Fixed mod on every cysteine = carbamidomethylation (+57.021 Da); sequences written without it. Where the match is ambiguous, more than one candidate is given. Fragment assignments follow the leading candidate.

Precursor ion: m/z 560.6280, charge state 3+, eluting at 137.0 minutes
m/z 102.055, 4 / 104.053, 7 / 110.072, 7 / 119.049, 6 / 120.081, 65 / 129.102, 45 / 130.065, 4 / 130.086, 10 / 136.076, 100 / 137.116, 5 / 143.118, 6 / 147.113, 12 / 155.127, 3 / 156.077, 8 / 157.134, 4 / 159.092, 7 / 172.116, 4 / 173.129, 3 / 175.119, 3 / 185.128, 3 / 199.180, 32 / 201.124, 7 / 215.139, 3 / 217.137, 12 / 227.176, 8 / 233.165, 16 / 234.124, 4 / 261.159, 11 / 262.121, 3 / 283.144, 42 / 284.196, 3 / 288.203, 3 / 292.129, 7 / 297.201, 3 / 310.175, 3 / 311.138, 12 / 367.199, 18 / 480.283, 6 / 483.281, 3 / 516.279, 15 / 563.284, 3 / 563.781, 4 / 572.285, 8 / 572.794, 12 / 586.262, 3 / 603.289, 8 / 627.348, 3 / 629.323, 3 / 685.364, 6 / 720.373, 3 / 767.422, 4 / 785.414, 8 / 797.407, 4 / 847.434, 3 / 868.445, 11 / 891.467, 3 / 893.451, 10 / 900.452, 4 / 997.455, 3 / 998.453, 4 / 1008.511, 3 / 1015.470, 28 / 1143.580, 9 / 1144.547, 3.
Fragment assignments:
147.11: y1
310.18: y2
367.20: y3
480.28: y4
627.35: y5
785.41: y7
900.45: y8
1015.47: y9
1143.58: y10
572.29: y10^2
685.36: y12^2
311.14: b2
129.10: y1-H2O
130.09: y1-NH3
767.42: y7-H2O
997.46: y9-H2O
998.45: y9-NH3
563.28: y10-H2O^2
563.78: y10-NH3^2
283.14: a2
199.18: LL-CO internal
227.18: LL internal
233.17: FL-CO internal
261.16: FL internal
120.08: imm(F)
136.08: imm(Y)
Best hit: YFLLKN(+0.98)DGTFIGYK [firm, 99%]
Mods: deamidation on N6 | Formula: C82H118N16O22 | Monoisotopic mass: 1678.8607 Da | Order not shown by the fragments: Y1-F2, G8-T9

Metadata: Sample organism: Homo sapiens. The sample: material: prostate tissue, FFPE radical prostatectomy; extract: whole cell protein extract, FASP digest; method: super-SILAC spike-in, SAX fractionation, Q Exactive. Digested with trypsin. These are HCD spectra.